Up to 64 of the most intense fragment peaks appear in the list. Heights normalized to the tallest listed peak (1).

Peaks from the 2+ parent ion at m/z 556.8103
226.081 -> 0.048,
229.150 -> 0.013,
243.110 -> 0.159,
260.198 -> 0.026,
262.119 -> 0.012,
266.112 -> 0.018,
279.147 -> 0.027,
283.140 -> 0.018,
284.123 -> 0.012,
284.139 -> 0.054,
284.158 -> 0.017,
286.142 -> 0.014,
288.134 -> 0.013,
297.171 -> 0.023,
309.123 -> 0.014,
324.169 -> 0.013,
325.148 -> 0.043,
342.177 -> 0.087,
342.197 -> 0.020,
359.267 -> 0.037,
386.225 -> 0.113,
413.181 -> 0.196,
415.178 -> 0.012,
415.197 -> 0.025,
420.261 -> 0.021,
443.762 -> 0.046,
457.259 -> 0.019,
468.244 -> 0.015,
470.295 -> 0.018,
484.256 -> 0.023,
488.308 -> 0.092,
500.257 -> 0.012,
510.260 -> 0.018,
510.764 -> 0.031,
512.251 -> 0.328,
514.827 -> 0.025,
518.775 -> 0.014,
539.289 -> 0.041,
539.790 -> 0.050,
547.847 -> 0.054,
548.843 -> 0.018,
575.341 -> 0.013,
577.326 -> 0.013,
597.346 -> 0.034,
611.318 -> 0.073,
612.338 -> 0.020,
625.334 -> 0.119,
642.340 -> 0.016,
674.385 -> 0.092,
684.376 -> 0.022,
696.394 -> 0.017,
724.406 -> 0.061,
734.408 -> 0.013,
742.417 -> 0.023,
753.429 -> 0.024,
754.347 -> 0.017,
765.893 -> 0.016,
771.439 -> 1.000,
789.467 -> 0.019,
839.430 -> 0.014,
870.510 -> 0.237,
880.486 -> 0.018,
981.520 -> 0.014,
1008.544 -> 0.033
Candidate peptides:
#1 NQVPWEVIK [firm]
Modifications: none | Calculated mass: 1111.6026 Da | Precursor error: +3.1 ppm | Precursor neutral mass: 1111.606 Da | Residues whose order the peaks leave open: N1-Q2, I8-K9
Ions assigned:
- y6, 771.439
- int VPWE, 512.251
- y7, 870.510
- int PWE, 413.181
- b2, 243.110
- int PWEVI, 625.334
- y6^2, 386.225
- y5, 674.385
- y4, 488.308
- b3, 342.177
- int PW, 284.139
- b2-NH3, 226.081
- b3-NH3, 325.148
- y3, 359.267
- y2, 260.198
- int WEV, 415.197
- y6-H2O, 753.429
- y4-H2O, 470.295
- b6, 754.347
- b3-H2O, 324.169

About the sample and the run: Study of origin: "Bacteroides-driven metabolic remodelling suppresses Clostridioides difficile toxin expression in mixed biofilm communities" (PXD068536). The sample comes from Phocaeicola dorei CL02T00C15. Sample details: strain: CL02T00C15; medium: SAB+ broth. Protease for the digest: trypsin. Instrument of acquisition: timsTOF Pro.